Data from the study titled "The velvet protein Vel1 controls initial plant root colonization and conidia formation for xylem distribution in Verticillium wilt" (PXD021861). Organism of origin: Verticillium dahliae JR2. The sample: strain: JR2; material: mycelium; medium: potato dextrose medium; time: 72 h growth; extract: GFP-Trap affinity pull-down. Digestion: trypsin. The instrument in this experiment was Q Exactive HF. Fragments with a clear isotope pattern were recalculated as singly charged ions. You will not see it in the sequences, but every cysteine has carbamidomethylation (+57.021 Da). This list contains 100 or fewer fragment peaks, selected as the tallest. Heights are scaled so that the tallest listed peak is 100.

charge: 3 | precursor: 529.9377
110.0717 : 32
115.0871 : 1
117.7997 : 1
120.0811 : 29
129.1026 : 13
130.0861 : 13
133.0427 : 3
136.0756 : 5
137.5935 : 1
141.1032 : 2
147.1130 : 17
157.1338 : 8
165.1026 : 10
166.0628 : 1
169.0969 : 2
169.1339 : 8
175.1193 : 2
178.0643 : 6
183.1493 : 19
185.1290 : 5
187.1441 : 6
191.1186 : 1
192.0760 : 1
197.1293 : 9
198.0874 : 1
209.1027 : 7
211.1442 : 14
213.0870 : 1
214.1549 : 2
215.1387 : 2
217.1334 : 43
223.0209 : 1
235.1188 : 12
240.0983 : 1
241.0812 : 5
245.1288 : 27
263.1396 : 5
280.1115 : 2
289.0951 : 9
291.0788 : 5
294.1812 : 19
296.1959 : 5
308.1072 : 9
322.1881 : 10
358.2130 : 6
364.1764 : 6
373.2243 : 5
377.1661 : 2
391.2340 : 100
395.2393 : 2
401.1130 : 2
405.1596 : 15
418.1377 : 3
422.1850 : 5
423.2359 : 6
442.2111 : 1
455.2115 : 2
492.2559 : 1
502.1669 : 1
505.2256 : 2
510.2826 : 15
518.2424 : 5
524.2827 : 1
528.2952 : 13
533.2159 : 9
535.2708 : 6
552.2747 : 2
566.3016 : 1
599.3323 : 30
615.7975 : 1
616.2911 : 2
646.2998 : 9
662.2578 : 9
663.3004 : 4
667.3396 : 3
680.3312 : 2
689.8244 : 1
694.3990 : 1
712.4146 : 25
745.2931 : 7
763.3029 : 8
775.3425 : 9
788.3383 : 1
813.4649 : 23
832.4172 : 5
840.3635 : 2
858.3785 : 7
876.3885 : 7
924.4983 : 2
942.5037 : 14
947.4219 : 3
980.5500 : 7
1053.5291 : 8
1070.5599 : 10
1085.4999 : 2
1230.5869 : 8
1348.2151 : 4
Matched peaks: 110.0717 Imm-H; 120.0811 Imm-F; 129.1026 y1-H2O; 130.0861 y1-NH3; 133.0427 Imm-C(cam); 147.1130 y1; 157.1338 LA-CO internal; 183.1493 a2; 185.1290 LA internal; 187.1441 TL-CO internal; 197.1293 TL-H2O internal; 209.1027 AH internal; 211.1442 b2; 215.1387 TL internal; 217.1334 PF-CO internal; 235.1188 HP internal; 245.1288 PF internal; 280.1115 FC-CO internal; 289.0951 CQ internal; 294.1812 y2; 308.1072 FC internal; 322.1881 LAH internal; 358.2130 b3; 373.2243 y3-H2O; 391.2340 y3; 405.1596 PFC internal; 418.1377 CQE internal; 423.2359 TLAH internal; 510.2826 y4-H2O; 518.2424 b4; 528.2952 y4; 533.2159 PFCQ internal; 599.3323 y5; 615.7975 y10^2+; 646.2998 b5; 662.2578 PFCQE internal; 680.3312 y11-H2O^2+; 712.4146 y6; 763.3029 PFCQET internal; 775.3425 b6; 813.4649 y7; 858.3785 b7-H2O; 876.3885 b7; 924.4983 y8-H2O; 942.5037 y8; 1053.5291 y9-NH3; 1070.5599 y9; 1230.5869 y10
Interpretation: LPFCQETLAHPFK - 0.98
Chemical formula: C74H110N18O19S
Calculated mass: 1586.7915 Da